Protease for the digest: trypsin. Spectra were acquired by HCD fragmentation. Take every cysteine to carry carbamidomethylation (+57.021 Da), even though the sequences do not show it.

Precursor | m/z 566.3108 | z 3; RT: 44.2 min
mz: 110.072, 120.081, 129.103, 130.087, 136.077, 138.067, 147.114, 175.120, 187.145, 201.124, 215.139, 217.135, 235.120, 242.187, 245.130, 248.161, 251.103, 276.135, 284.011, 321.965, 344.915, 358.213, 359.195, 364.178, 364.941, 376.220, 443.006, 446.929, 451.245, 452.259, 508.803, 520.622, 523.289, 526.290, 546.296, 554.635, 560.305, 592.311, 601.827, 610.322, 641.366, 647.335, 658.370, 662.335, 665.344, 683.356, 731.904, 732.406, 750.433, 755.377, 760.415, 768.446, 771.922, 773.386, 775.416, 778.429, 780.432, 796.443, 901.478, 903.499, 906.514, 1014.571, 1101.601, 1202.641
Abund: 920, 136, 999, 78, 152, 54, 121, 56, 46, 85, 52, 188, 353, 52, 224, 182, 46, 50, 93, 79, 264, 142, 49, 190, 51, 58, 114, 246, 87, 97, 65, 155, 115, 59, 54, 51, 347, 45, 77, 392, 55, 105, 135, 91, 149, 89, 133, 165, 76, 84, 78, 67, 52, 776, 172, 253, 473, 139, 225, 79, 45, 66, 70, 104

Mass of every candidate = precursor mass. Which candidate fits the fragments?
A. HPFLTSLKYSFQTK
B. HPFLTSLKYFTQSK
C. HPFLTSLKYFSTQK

Option A. Matched fragment ions of the b and y series: 18 for A, 15 for B and 16 for C.

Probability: 99%
Marked peaks: 129.103 y1-H2O, 110.072 H immonium, 773.386 y6, 780.432 y13++, 610.322 y5, 235.120 b2, 560.305 precursor-H2O+++, 778.429 b7-H2O, 901.478 y7, 245.130 internal-PF, 364.178 b3-H2O, 217.135 internal-PF-CO, 248.161 y2, 732.406 y12++ isotope, 520.622 y13+++, 136.077 Y immonium, 665.344 b6-H2O, 358.213 y3-H2O, 796.443 b7, 120.081 F immonium, 658.370 y11++, 731.904 y12++, 147.114 y1, 523.289 y4, 1202.641 y10, 683.356 b6, 451.245 y7++, 201.124 internal-SL, 755.377 y6-H2O, 130.087 y1-NH3, 601.827 y10++, 1101.601 y9, 768.446 a7, 1014.571 y8, 376.220 y3, 546.296 internal-PFLTS, 771.922 y13-NH3++, 242.187 internal-LK, 215.139 internal-LT, 276.135 internal-FQ, 359.195 y3-NH3, 251.103 internal-YS, 187.145 internal-LT-CO, 592.311 y5-H2O